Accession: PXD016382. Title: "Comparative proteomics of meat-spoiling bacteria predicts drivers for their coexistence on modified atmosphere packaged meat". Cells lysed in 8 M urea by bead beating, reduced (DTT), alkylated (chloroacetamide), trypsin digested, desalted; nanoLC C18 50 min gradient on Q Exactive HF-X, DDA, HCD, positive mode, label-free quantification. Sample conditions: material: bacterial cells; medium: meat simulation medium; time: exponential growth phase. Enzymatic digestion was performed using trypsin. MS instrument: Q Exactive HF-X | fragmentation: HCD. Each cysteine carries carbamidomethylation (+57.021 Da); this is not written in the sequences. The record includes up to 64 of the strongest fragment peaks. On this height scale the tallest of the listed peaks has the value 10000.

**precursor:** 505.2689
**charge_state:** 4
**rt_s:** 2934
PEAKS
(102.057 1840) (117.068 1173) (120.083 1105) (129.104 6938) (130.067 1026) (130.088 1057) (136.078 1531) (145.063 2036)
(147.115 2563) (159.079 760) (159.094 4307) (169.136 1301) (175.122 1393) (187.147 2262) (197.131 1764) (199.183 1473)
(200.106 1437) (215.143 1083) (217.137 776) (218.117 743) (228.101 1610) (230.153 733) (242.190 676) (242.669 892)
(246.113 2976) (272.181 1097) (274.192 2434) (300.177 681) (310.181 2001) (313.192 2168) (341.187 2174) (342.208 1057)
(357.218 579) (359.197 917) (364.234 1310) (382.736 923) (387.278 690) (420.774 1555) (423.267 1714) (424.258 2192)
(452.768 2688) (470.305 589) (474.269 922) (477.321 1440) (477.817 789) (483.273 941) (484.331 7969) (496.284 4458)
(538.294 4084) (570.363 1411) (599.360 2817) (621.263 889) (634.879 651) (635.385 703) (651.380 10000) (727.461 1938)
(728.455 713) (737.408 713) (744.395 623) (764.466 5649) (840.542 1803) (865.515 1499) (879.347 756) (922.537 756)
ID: TKEM[+15.9949]DEEWLLKDPIVR (confident, 99%)
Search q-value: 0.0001
Taxon: Brochothrix thermosphacta
Observed mass: 2017.046 Da
Residues the ladder does not order: T1-K2, M4-D5
Explained peaks: 102.06 is Imm-E, 159.09 is Imm-W, 175.12 is y1, 230.15 is b2, 242.67 is y4(2+), 274.19 is y2, 341.19 is b3-18, 357.22 is int. LKD, 359.20 is b3, 364.23 is y6(2+), 387.28 is y3, 420.77 is y7(2+), 470.31 is int. LLKD, 477.32 is y8(2+), 484.33 is y4, 570.36 is y9(2+), 599.36 is y5, 621.26 is b5, 634.88 is y10(2+), 635.39 is y10(2+) 13C, 727.46 is y6, 840.54 is y7, 879.35 is b7
Further peaks fit a co-eluting peptide: SGTLIDLYK, 2+, precursor 505.29. Ions: 145.06 is b2, 147.12 is y1, 246.11 is b3, 310.18 is y2, 423.27 is y3, 538.29 is y4, 651.38 is y5, 764.47 is y6, 865.52 is y7, 922.54 is y8